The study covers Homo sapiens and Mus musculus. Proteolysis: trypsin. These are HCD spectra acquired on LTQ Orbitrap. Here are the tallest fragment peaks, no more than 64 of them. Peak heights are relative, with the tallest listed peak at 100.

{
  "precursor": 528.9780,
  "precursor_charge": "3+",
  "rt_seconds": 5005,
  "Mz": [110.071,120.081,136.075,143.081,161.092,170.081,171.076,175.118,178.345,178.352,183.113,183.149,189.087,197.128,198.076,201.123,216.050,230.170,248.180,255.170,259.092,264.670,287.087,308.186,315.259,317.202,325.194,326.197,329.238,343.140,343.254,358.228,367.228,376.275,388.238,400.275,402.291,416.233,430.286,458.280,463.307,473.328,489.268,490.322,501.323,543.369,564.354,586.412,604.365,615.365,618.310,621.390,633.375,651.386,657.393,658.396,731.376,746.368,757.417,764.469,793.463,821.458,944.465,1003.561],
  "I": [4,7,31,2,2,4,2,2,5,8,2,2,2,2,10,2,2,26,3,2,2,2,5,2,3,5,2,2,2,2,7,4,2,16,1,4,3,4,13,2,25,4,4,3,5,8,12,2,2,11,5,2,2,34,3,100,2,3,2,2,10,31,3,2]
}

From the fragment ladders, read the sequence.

With a charge of 3+, the precursor at m/z 528.9780 amounts to 1583.912 Da as a neutral molecule.

Stepping through the y ions from the C-terminus, beginning from water plus a proton (19.018):
y1 376.275: +357.257 = K(+229.16)
y2 463.307: +87.032 = S
y3 564.354: +101.047 = T
y4 651.386: +87.032 = S
y5 764.469: +113.083 = L/I
Mass difference, last y ion to MH+: 820.45 = a gap that this step does not resolve

b ladder as read from the N-terminus, with a proton (1.007) as the base:
b1 317.202: +316.195 = S with the terminal +229.16
b2 430.286: +113.084 = L/I
b3 543.369: +113.083 = L/I
b4 658.396: +115.027 = D
b5 821.458: +163.062 = Y

This spectrum was matched to [+229.1629]-SILDYISTSK[+229.1629], which has a computed mass of 1583.918 Da. Telling L from I takes more than these masses.

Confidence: confident
Marked peaks:
376.275,y1
463.307,y2
564.354,y3
651.386,y4
326.197,y4^2+
764.469,y5
317.202,b1
430.286,b2
543.369,b3
658.396,b4
821.458,b5
633.375,y4-18
1003.561,b7-18
402.291,a2
793.463,a5
161.092,int ST-28
171.076,int ST-18
183.113,int IS-18
189.087,int ST
201.123,int IS
136.075,imm(Y)
230.170,tag ion